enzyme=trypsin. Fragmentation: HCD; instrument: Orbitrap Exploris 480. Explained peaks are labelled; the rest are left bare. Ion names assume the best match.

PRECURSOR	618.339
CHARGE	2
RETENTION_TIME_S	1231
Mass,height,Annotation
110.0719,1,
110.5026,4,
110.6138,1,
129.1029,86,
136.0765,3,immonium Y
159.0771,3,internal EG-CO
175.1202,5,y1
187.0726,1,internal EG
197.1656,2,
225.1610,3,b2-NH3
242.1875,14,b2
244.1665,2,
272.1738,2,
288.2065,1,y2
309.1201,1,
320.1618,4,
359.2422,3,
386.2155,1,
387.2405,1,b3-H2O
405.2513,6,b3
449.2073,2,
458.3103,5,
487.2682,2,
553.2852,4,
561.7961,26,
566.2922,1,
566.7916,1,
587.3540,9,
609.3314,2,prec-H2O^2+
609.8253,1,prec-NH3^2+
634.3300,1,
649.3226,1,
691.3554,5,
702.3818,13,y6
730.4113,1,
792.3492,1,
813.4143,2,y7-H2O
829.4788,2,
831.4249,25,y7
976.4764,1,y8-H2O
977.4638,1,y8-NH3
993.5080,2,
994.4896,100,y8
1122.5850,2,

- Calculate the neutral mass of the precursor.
  A neutral mass of 1234.663 Da follows from (m/z − 1.00728) × 2.

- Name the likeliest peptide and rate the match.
  KIYEEEGVIR (confidence 0.85) / IKYEEEGVIR (confidence 0.15)